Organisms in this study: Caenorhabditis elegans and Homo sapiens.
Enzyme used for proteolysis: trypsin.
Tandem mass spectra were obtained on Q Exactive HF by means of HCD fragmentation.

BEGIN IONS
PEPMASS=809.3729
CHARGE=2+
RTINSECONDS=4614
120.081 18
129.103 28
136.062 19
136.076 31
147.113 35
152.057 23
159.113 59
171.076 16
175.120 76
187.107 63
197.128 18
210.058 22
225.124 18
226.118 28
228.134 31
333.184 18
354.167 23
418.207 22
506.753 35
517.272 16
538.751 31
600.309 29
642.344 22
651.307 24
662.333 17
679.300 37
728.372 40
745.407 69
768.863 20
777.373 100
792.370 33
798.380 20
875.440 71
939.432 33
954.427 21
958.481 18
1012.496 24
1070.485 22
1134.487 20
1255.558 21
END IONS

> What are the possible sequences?
(-17.03)-QLESTHFQM(+15.99)VNER, probability 99%

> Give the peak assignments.
777.373 (p-CH4SO++); 175.120 (y1); 875.440 (y7-CH4SO); 728.372 (y6-CH4SO); 679.300 (b6); 506.753 (y8-CH4SO++); 792.370 (y6); 939.432 (y7); 538.751 (y8++); 600.309 (y5-CH4SO); 651.307 (a6); 1012.496 (y8-CH4SO); 354.167 (b3); 418.207 (y3); 954.427 (b8); 225.124 (b2); 197.128 (a2); 120.081 (Imm-F); 517.272 (y4)

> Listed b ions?
b2, b3, b6 and b8.